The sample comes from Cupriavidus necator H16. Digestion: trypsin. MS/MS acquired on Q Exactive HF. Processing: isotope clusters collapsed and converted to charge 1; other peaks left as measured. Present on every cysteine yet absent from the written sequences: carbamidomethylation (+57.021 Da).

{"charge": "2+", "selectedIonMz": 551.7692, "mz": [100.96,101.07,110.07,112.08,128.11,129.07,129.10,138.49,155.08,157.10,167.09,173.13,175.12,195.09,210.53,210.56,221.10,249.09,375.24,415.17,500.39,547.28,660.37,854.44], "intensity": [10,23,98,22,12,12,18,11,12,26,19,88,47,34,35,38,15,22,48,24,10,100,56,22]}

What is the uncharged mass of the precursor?
It is 1101.524 Da, since (m/z − 1.00728) × 2 gives that value.

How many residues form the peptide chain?
A total of 10 residues.

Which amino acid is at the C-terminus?
Residue: arginine (R).

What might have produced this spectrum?
1. M[Oxidation]TGHLGDVTR	almost certain

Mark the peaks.
110.07 (immonium H), 167.09 (internal GH-CO), 175.12 (y1), 195.09 (internal GH), 221.10 (a2), 249.09 (b2), 375.24 (y3), 547.28 (y5), 660.37 (y6), 854.44 (y8)

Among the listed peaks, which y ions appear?
y1, y3, y5, y6 and y8.

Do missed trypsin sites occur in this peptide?
Missed cleavages: none.

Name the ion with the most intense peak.
Peak at m/z 547.28, assigned y5: the last 5 residues (GDVTR), charge 1+.

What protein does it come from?
Large ribosomal subunit protein uL3 (rplC, Q0K619), residues 164 to 173.